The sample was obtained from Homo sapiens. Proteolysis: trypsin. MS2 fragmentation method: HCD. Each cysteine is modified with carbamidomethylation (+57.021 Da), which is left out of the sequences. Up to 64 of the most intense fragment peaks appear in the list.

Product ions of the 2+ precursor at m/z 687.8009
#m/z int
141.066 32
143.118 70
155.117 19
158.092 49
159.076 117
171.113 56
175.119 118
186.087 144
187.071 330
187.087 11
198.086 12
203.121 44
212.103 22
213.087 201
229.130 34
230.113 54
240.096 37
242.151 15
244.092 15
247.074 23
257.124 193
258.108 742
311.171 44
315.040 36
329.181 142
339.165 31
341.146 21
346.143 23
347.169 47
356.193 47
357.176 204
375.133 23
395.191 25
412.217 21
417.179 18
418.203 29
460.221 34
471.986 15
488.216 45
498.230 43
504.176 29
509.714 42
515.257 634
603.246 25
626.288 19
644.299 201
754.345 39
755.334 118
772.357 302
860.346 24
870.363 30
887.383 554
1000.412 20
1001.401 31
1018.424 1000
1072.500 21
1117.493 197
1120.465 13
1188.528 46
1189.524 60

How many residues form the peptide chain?
13 residues long.

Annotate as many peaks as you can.
m/z 143.118: internal AV-28
m/z 158.092: y1-17
m/z 159.076: a2
m/z 171.113: internal AV
m/z 175.119: y1
m/z 187.071: b2
m/z 230.113: a3
m/z 240.096: b3-18
m/z 242.151: internal AAV
m/z 244.092: internal DQ
m/z 247.074: internal MD
m/z 258.108: b3
m/z 329.181: a4
m/z 339.165: b4-18
m/z 341.146: internal PAGD
m/z 346.143: internal VMD
m/z 347.169: y3
m/z 357.176: b4
m/z 375.133: internal MDQ
m/z 417.179: internal AVMD
m/z 418.203: y4
m/z 460.221: a5
m/z 488.216: b5
m/z 498.230: y5-17
m/z 504.176: internal MDQE
m/z 509.714: y9^2+
m/z 515.257: y5
m/z 603.246: b6
m/z 626.288: y6-18
m/z 644.299: y6
m/z 754.345: y7-18
m/z 755.334: y7-17
m/z 772.357: y7
m/z 860.346: b8
m/z 870.363: y8-17
m/z 887.383: y8
m/z 1000.412: y9-18
m/z 1001.401: y9-17
m/z 1018.424: y9
m/z 1117.493: y10
m/z 1188.528: y11
m/z 1189.524: y11 M+1

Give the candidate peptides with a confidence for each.
1. N(+0.98)AAVMDQEPAGDR (0.99)

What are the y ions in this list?
y1, y3, y4, y5, y6, y7, y8, y9, y10 and y11.

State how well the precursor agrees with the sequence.
Calculated m/z 687.8013 implies an error of -0.7 ppm.